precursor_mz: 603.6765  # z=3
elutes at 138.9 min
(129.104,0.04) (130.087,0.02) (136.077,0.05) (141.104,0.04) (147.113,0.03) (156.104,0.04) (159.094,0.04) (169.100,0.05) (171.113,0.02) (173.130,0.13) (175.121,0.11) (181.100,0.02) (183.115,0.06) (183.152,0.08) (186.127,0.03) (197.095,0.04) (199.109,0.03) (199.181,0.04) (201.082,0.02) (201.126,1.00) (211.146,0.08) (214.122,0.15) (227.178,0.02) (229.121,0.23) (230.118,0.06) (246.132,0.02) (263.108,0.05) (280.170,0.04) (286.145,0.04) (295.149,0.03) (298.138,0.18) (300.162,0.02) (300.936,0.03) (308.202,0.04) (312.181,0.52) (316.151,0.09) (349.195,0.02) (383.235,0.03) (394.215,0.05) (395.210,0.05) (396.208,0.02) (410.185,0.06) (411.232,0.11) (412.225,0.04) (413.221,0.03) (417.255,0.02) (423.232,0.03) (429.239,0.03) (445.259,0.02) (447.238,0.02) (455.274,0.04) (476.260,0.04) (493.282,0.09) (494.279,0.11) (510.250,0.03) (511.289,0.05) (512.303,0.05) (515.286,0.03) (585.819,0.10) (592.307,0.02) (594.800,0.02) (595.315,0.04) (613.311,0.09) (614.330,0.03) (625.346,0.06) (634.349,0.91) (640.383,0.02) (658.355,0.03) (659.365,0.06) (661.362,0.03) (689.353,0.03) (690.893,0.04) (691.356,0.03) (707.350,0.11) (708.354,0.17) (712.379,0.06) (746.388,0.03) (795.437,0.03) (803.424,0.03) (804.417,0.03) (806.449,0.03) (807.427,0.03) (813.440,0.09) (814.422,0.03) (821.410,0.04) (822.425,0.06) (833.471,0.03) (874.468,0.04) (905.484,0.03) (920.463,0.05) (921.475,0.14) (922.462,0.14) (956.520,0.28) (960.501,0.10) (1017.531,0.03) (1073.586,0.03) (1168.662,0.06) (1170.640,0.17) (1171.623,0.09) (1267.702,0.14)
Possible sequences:
#1 DISIIPPLFTVSVDHR	99%
Modifications: none
Elemental formula: C83H133N21O24
Explained intensity: 51%
Bonds covered: 11 of 15
Protein match: Translocon-associated protein subunit delta (SSR4, P51571)
Protein's organism: Homo sapiens
Measured neutral mass: 1808.008 Da
Cleavage: one end was not made by the enzyme
Residues whose order the peaks leave open: D1-I2, F9-T10, S12-D14
Explained peaks:
  175.121 y1
  183.152 internal-IP-CO
  199.181 internal-II-CO
  201.126 a2
  211.146 internal-IP
  227.178 internal-II
  229.121 b2
  308.202 internal-IPP
  312.181 y2
  316.151 b3
  410.185 y3-NH3
  411.232 b4-H2O
  429.239 b4
  585.819 y10(2+)
  613.311 y5
  625.346 y11-H2O(2+)
  634.349 y11(2+)
  690.893 y12(2+)
  712.379 y6
  960.501 y8
  1073.586 y9
  1170.640 y10
  1267.702 y11

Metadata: Biological source: Homo sapiens. The sample: strain: HK-2; material: cells. Proteins were cut into peptides with trypsin. Spectra were acquired by HCD fragmentation; the instrument was Q Exactive.